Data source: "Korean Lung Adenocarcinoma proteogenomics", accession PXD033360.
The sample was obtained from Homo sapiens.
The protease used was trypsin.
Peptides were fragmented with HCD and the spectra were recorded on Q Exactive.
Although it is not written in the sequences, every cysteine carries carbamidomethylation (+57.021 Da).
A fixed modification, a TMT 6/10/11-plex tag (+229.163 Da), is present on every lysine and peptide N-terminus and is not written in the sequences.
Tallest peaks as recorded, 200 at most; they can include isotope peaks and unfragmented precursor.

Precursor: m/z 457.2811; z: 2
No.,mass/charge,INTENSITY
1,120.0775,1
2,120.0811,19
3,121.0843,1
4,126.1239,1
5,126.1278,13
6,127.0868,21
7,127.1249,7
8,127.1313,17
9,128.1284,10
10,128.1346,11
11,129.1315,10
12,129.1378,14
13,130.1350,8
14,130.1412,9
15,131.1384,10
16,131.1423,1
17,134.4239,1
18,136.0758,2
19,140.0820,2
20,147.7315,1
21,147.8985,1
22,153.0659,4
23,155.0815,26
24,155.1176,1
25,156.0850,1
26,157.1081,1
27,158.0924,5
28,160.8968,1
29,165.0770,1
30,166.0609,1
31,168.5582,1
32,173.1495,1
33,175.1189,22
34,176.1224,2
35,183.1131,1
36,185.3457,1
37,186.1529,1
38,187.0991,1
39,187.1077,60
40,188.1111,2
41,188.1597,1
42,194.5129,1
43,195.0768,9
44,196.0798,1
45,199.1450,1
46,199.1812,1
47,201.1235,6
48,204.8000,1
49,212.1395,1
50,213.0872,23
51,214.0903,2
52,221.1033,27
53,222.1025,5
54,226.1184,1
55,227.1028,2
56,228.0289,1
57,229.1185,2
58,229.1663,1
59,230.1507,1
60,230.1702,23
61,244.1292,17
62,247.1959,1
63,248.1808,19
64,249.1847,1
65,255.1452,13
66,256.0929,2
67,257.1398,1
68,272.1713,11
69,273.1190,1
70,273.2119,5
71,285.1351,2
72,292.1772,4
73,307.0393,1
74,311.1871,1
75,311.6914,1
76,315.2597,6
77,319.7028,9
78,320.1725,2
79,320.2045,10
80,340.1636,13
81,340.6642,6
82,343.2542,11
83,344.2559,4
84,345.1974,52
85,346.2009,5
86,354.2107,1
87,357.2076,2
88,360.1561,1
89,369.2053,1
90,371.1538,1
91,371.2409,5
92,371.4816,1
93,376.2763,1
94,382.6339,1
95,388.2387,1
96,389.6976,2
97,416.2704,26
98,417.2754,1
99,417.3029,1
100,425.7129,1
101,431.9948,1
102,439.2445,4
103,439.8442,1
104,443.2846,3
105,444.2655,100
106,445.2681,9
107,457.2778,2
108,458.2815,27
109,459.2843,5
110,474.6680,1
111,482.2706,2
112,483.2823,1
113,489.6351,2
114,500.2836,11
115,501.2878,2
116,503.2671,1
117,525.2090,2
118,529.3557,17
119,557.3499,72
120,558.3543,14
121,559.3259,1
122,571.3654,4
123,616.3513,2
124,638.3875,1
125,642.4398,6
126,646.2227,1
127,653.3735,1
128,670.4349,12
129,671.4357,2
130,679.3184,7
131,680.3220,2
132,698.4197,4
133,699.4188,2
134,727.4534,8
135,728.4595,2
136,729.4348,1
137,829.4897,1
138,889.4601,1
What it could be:
1) N[Deamidated]VIIGPA, 0.95
Mods: deamidation on N1
Elemental formula: C39[13C]4H73N8[15N]O12
Monoisotopic mass: 912.5483 Da
Explained intensity: 60%
Bonds covered: 5 of 6
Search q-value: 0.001
Protein's organism: Homo sapiens
Assignments:
- y(2), 187.1077
- y(3), 244.1292
- b(1), 345.1974
- b(2), 444.2655
- b(3), 557.3499
- b(4), 670.4349
- b(5), 727.4534
- y(3)-H2O, 226.1184
- a(2), 416.2704
- a(3), 529.3557
- a(4), 642.4398
- prec(2+), 457.2778
- GP-CO internal, 127.0868
- GP internal, 155.0815
- whole tag, 230.1702
- tag reporter, 126.1239
- tag reporter, 126.1278
- tag reporter, 127.1249
- tag reporter, 127.1313
- tag reporter, 128.1284
- tag reporter, 128.1346
- tag reporter, 129.1315
- tag reporter, 129.1378
- tag reporter, 130.1350
- tag reporter, 130.1412
- tag reporter, 131.1384
- tag reporter, 131.1423
- GP internal isotope, 156.0850
- y(2) isotope, 188.1111
- b(1) isotope, 346.2009
- a(2) isotope, 417.2754
- b(2) isotope, 445.2681
- b(3) isotope, 558.3543
- b(4) isotope, 671.4357
- b(5) isotope, 728.4595